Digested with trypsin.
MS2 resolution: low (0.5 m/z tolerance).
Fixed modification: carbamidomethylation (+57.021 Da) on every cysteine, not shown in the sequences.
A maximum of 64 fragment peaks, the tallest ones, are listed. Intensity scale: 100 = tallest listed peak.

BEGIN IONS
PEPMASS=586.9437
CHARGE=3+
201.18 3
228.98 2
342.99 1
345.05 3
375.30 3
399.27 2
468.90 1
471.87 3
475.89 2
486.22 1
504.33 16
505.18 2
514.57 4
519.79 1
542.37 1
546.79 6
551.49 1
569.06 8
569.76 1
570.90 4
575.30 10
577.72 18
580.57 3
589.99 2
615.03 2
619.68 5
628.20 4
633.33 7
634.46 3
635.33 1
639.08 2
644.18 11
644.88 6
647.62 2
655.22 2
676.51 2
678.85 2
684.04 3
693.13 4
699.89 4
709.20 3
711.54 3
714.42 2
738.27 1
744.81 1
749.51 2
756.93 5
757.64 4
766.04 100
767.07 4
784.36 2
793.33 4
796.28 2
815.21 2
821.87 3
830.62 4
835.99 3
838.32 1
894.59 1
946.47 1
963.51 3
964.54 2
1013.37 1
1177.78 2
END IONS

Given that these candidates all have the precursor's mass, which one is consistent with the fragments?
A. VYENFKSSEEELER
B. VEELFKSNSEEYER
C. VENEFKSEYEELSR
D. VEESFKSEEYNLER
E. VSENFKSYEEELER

Result: C, VENEFKSEYEELSR. b and y ions that find a matching peak: 4 for A, 7 for B, 18 for C, 7 for D and 4 for E.

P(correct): 99%
Assignments:
a2: 201.18
y3: 375.30
y4: 504.33
y4 M+1: 505.18
y9++: 570.90
y5: 633.33
y5 M+1: 634.46
y10++: 644.18
y11-H2O++: 699.89
y12-H2O++: 756.93
y12++: 766.04
y13++: 830.62
b8: 963.51
b8 M+1: 964.54